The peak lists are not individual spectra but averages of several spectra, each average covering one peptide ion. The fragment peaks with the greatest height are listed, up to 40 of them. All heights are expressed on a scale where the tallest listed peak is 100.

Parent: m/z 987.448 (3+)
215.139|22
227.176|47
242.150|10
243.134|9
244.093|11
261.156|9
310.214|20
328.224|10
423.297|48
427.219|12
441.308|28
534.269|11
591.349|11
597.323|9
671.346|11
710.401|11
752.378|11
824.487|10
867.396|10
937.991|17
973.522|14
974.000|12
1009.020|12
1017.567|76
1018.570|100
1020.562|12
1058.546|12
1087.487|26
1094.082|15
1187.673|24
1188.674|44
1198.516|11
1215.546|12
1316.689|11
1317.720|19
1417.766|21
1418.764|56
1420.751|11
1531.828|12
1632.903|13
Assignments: 261.156 (y2), 534.269 (y4), 752.378 (y6), 867.396 (y7), 1087.487 (y9), 1198.516 (y10-NH3), 1215.546 (y10)
Peptide: EDQGISFTEFSYN[+0.9840]LLQGYDFAC[+57.0215]LNK, high
Mods: deamidation on N13 and carbamidomethylation on C22; Theoretical neutral mass: 2959.3222 Da; Share of listed intensity explained: 11%; Protein: Tyrosine--tRNA ligase (tyrS, P0AGJ9); Species: Escherichia coli; Order not shown by the fragments: E1-L15, G17-Y18, F20-A21, C22-L23, N24-K25

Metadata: Sample organism: Escherichia coli. Ion dissociation was performed by HCD.